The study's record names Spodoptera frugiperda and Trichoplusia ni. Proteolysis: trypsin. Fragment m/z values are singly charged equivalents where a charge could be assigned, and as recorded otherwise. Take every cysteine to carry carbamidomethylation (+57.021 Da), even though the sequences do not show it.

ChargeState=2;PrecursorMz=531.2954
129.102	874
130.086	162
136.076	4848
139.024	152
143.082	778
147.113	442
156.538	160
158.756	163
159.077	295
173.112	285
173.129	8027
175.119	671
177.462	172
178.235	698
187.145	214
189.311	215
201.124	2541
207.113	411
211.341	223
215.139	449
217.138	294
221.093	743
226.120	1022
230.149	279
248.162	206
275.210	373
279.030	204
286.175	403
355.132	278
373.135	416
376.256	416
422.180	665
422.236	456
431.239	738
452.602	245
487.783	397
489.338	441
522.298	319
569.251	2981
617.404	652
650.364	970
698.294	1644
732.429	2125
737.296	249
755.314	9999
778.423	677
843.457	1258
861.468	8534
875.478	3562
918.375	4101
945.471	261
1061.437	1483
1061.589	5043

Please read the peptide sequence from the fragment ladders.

The neutral mass is 1060.576 Da for the 2+ precursor at m/z 531.2954.

Starting from water plus a proton (19.018), the y series reads from the C-terminus:
y1 147.113: +128.095 = K
y2 275.210: +128.097 = K
y3 376.256: +101.046 = T
y4 489.338: +113.082 = L/I
y5 617.404: +128.066 = Q
y6 732.429: +115.025 = D
y7 861.468: +129.039 = E
End of the y ladder to MH+: 200.12 = a gap, perhaps L/I + S, or T + V

Sequence with mass gaps: [200.12 Da]EDQLTKK. Read L as L or I.

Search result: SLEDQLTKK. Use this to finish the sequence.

200.12: SL, 200.116 by calculation
Whole peptide: calculated 1060.576 Da, measured 1060.576.

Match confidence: almost certain
What each peak is:
y1-H2O	129.102
y1-NH3	130.086
y1	147.113
a2	173.129
b2	201.124
y2	275.210
internal EDQ	373.135
y3	376.256
y7-H2O^2	422.236
y7^2	431.239
y8^2	487.783
y4	489.338
prec-H2O^2	522.298
y5	617.404
y6	732.429
y7-H2O	843.457
y7	861.468
prec	1061.589